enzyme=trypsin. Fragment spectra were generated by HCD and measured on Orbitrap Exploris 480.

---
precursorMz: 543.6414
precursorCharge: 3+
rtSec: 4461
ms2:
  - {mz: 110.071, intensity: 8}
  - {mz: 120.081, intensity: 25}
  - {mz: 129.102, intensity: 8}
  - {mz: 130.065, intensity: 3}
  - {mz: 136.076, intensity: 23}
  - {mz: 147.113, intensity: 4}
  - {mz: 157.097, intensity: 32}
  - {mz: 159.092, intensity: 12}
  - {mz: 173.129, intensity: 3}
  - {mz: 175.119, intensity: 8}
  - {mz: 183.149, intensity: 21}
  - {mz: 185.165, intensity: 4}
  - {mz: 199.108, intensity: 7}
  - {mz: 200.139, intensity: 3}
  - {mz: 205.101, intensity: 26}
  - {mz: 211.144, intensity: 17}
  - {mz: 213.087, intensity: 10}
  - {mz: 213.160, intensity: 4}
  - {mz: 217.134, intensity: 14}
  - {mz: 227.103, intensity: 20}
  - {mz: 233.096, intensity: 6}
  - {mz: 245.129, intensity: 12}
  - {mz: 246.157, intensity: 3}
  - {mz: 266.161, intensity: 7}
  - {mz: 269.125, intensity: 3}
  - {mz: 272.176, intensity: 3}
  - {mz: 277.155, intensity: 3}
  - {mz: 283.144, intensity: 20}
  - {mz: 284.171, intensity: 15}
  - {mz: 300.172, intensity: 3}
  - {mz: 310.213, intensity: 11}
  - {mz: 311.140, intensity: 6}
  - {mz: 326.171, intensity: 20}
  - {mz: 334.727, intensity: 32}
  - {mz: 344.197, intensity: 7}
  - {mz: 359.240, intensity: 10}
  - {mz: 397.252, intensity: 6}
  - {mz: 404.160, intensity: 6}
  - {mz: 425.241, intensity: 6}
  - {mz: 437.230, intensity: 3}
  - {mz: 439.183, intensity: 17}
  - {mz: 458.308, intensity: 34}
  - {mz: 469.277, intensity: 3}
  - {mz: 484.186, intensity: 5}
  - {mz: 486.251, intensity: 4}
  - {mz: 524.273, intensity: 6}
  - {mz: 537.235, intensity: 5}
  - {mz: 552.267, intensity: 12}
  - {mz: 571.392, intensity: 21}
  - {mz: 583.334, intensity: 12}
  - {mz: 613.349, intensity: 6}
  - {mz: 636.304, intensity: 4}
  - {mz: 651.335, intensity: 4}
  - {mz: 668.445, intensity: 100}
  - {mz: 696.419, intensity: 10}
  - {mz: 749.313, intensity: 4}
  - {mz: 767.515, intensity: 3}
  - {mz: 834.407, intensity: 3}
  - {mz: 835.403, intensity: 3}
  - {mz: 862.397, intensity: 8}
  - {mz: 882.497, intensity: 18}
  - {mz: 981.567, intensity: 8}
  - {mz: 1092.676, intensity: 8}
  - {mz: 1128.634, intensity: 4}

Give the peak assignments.
668.445 (y6+) | 458.308 (y4+) | 334.727 (y6++) | 120.081 (imm F) | 136.076 (imm Y) | 571.392 (y5+) | 183.149 (PL-CO internal) | 227.103 (PE internal) | 283.144 (a2+) | 326.171 (PDL internal) | 211.144 (PL internal) | 439.183 (PEPD internal) | 217.134 (FP-CO internal) | 552.267 (PEPDL internal) | 245.129 (FP internal) | 310.213 (LVP internal) | 359.240 (y3+) | 213.087 (PD internal) | 1092.676 (y10+) | 175.119 (y1+) | 862.397 (b7+) | 199.108 (PE-CO internal) | 425.241 (PDLV internal) | 311.140 (b2+) | 537.235 (b4+) | 651.335 (PEPDLV internal) | 213.160 (LV internal) | 749.313 (b6+) | 185.165 (LV-CO internal) | 767.515 (y7+) | 835.403 (a7+ M+1) | 246.157 (y2+) | 834.407 (a7+)

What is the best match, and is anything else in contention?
{"YFPEPDLVPLVIAR": 0.99}
Likely also present: TMGNPFVWIWLHK, charge 3, m/z 543.62; its peaks: 147.113 (y1+) | 233.096 (b2+) | 284.171 (y2+) | 404.160 (b4+) | 583.334 (y4+) | 696.419 (y5+) | 882.497 (y6+) | 981.567 (y7+) | 1128.634 (y8+)